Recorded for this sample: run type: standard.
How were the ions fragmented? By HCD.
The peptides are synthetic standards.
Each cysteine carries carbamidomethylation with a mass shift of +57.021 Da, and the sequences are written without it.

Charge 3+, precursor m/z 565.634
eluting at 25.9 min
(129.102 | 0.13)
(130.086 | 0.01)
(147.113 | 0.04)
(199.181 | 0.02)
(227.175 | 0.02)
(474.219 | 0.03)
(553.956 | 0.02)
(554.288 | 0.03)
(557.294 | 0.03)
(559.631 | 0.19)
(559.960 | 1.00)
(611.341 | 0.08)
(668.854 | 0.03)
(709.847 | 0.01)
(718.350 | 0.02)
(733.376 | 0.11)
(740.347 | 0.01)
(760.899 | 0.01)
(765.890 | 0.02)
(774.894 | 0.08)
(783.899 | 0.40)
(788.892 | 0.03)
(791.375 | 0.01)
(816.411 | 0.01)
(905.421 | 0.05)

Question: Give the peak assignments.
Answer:
| m/z | ion |
|---|---|
| 147.113 | y1 +K |
| 611.341 | y9++ |
| 668.854 | y10++ +D |
| 733.376 | y11++ +E |
| 783.899 | y12++ +T |
| 474.219 | b4 |
| 718.350 | b11++ |
| 774.894 | b12++ +L |
| 129.102 | y1-H2O |
| 130.086 | y1-NH3 |
| 765.890 | b12-H2O++ |
| 559.631 | prec-H2O+++ |
| 559.960 | prec-NH3+++ |

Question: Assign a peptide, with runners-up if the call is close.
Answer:
1) KTEDLYWRQQSLK, 99%

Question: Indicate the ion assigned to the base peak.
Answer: m/z 559.960 corresponds to prec-NH3+++, i.e. the whole peptide after loss of ammonia.

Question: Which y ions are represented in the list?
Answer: y1, y9, y10, y11 and y12.